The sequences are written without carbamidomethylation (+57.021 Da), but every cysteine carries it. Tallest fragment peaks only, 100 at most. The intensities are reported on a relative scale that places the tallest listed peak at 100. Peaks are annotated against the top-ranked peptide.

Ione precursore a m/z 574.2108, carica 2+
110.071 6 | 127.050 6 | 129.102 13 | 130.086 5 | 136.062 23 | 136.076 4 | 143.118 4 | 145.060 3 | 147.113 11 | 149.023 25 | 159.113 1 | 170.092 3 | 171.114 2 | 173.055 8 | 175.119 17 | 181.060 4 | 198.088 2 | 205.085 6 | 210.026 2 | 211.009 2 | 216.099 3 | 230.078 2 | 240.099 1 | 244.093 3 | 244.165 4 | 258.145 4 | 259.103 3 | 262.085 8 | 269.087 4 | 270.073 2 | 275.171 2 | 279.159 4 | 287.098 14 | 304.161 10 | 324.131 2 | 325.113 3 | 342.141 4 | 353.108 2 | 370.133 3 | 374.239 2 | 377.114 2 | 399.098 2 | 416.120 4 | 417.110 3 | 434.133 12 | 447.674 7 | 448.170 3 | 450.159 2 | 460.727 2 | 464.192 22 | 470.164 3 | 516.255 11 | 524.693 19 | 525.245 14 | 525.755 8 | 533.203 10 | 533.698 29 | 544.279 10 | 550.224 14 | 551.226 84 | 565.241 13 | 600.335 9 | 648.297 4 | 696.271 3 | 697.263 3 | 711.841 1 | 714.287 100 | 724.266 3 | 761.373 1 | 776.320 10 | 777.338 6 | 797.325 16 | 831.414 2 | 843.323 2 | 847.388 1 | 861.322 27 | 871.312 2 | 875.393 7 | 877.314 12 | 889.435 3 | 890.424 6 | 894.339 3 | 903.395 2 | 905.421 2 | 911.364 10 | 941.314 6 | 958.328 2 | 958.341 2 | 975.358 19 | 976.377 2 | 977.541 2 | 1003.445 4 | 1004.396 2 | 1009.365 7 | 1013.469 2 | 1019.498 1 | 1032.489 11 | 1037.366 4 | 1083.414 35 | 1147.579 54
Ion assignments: imm Y (136.08), a2 (145.06), b2 (173.06), y1 (175.12), a3 (259.10), b3-18 (269.09), b3-17 (270.07), b3 (287.10), y2 (304.16), b4-64 (370.13), int. DNM[Oxidation] (377.11), b4-18 (416.12), b4-17 (417.11), b4 (434.13), y3 (464.19), y4 (551.23), y5-18 (696.27), y5-17 (697.26), y5 (714.29), y6-64 (797.33), y6 (861.32), y7-64 (911.36), y7-17 (958.34), y7 (975.36)
Shortlist:
- GDNM[Oxidation]YSCER (confidence 0.99)
Chemical formula: C43H66N14O19S2
Theoretical neutral mass: 1146.4070 Da
Precursor mass error: +0.0 ppm
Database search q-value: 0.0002
Protein match: Ubiquitin carboxyl-terminal hydrolase 20 (USP20, Q9Y2K6)
Residues: 554-562
Species: Homo sapiens

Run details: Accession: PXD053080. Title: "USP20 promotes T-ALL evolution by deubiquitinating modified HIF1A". The specimen is from Homo sapiens. Proteolysis: trypsin. Which instrument? Orbitrap Exploris 480. Fragment peaks have been charge-reduced to 1+ wherever their charge could be determined.